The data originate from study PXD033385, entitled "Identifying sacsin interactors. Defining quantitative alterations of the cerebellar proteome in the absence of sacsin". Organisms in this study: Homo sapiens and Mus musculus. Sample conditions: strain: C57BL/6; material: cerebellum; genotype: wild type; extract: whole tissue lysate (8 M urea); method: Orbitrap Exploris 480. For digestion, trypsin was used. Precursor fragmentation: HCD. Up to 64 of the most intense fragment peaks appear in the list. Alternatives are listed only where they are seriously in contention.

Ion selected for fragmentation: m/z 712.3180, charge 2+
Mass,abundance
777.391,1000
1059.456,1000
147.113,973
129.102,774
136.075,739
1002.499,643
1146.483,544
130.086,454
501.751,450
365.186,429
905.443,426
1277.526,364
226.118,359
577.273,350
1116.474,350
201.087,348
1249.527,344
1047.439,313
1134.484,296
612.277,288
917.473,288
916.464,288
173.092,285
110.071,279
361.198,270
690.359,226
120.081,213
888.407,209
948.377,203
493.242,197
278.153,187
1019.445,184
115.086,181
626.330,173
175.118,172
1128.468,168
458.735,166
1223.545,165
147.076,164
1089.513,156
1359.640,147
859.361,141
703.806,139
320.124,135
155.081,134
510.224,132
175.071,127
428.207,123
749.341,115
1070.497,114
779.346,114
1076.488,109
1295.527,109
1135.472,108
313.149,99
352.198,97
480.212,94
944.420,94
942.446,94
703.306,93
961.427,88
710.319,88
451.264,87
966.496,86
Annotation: b8 (1059.456), y1 (147.113), y1-H2O (129.102), imm(Y) (136.075), b9 (1146.483), y1-NH3 (130.086), y3 (365.186), b10 (1277.526), b2 (201.087), a10 (1249.527), y9++ (612.277), a2 (173.092), imm(F) (120.081), y2 (278.153), b9-H2O (1128.468), y9 (1223.545), precursor-NH3++ (703.806), y8 (1076.488), y4 (480.212), b7 (944.420), precursor-H2O++ (703.306)
Plausible peptides:
- AEFYRNYDSMK (confident, 99%)
Formula: C63H90N16O20S; Calculated mass: 1422.6238 Da; Error: -1.7 ppm; Backbone bonds with an ion: 6 of 10; Protein: Cytochrome c oxidase subunit 6C (Cox6c, Q9CPQ1); Location: 51-61; Organism: Mus musculus; Neutral mass: 1422.621 Da; Peptide ends: one end was not made by the enzyme; Order taken from the database: A1-E2, Y4-Y7